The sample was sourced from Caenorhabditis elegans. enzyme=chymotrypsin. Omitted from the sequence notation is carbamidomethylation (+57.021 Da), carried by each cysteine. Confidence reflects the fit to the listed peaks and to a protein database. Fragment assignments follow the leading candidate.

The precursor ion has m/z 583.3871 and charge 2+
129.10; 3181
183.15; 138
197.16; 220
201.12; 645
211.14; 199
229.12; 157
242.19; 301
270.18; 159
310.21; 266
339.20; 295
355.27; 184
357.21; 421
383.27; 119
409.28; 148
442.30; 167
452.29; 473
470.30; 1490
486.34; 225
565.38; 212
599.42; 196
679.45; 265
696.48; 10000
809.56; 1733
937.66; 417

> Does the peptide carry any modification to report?
No reportable modification.

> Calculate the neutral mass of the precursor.
1164.760 Da, i.e. (m/z − 1.00728) × 2.

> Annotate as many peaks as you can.
486.34: y4, 599.42: y5, 696.48: y6, 809.56: y7, 937.66: y8, 229.12: b2, 357.21: b3, 470.30: b4, 679.45: y6-NH3, 339.20: b3-H2O, 452.29: b4-H2O, 201.12: a2, 442.30: a4, 183.15: int IP-CO, 211.14: int IP, 242.19: int LK, 310.21: int PIV, 355.27: int LKI, 409.28: int PIVV, 565.38: int PIVVR

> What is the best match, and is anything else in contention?
DLKIPIVVRL (high, 99%)

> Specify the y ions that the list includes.
y4, y5, y6, y7 and y8.

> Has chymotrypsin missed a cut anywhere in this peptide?
missed=1; after L2.

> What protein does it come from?
Succinate--CoA ligase [ADP-forming] subunit beta, mitochondrial (suca-1, P53588), residues 371 to 380.

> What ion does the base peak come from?
m/z 696.48: y6, the last 6 residues (PIVVRL), charge 1+.